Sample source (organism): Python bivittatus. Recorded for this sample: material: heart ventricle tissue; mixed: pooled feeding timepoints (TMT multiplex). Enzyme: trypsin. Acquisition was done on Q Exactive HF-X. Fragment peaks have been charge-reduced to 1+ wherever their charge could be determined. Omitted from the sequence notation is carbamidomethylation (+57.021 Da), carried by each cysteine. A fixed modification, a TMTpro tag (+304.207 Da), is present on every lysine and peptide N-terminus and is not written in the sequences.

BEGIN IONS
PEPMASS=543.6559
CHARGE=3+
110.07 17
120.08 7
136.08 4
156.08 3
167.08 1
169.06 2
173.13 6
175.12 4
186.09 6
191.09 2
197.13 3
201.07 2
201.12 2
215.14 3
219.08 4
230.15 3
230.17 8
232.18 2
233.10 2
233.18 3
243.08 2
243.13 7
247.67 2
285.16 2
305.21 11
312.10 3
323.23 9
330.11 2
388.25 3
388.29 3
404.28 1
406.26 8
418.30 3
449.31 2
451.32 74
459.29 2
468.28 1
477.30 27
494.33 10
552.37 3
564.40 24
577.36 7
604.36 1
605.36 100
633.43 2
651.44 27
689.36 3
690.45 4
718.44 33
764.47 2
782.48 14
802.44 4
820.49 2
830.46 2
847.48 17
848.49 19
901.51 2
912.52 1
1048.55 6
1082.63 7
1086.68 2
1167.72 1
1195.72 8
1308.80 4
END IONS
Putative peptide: TAQLEMSLK
Posterior probability: 0.99
Modifications: only the fixed ones
Molecular formula: C59[13C]14H127N13[15N]4O21S
Calculated mass: 1627.9464 Da
Matched intensity: 73%
Bond coverage: 8 of 8
From protein: Plectin isoform X1 (LOC103048428, A0A9F3QTW4)
Protein positions: 1589-1597
Protein's organism: Python bivittatus
Labelled peaks: 451.32 y1 | 564.40 y2 | 651.44 y3 | 782.48 y4 | 406.26 b1 | 477.30 b2 | 605.36 b3 | 718.44 b4 | 847.48 b5 | 633.43 y3-H2O | 764.47 y4-H2O | 459.29 b2-H2O | 830.46 b5-NH3 | 449.31 a2 | 577.36 a3 | 690.45 a4 | 173.13 SL-CO internal | 191.09 MS-CO internal | 201.07 MS-H2O internal | 201.12 SL internal | 215.14 LE-CO internal | 219.08 MS internal | 243.13 LE internal | 305.21 intact tag | 848.49 b5 isotope